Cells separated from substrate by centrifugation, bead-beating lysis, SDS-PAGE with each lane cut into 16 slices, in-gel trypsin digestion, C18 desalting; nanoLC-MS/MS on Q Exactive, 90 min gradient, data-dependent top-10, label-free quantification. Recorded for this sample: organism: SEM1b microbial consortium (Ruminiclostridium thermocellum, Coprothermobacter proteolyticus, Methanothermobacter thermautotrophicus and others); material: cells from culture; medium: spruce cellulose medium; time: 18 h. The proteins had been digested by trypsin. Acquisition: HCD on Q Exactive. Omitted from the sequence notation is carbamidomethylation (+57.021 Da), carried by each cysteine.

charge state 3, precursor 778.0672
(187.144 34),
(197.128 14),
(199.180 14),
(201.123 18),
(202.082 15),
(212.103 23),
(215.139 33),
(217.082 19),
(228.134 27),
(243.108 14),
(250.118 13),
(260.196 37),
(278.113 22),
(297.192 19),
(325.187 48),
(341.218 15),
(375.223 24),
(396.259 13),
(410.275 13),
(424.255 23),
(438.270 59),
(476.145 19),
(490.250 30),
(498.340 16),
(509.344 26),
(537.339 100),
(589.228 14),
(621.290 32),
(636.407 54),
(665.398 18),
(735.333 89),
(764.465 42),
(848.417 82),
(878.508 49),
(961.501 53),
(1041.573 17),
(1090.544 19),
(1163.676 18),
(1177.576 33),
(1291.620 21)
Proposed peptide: VPGGLLVQNYNSELLNMDDLK
Confidence: 0.98
Could also be: none
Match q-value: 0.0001 | Protein: Bifunctional purine biosynthesis protein PurH (purH, A3DEU9) | Protein positions: 370-390 | Taxon: Acetivibrio thermocellus | Observed mass: 2331.180 Da | Residues whose order the peaks leave open: V1-P2, G3-L5, L20-K21
Identified fragments: 197.13 = b2, 202.08 = int. NS, 212.10 = int. PGG, 217.08 = int. SE, 228.13 = int. VQ, 243.11 = int. QN, 250.12 = int. NY-CO, 260.20 = y2, 278.11 = int. NY, 325.19 = int. PGGL, 341.22 = int. LVQ, 375.22 = y3, 396.26 = a5, 424.26 = b5, 438.27 = int. PGGLL, 476.15 = int. NMDD, 490.25 = y4, 509.34 = a6, 537.34 = b6, 621.29 = y5, 636.41 = b7, 735.33 = y6, 764.47 = b8, 848.42 = y7, 878.51 = b9, 961.50 = y8, 1041.57 = b10, 1090.54 = y9, 1177.58 = y10, 1291.62 = y11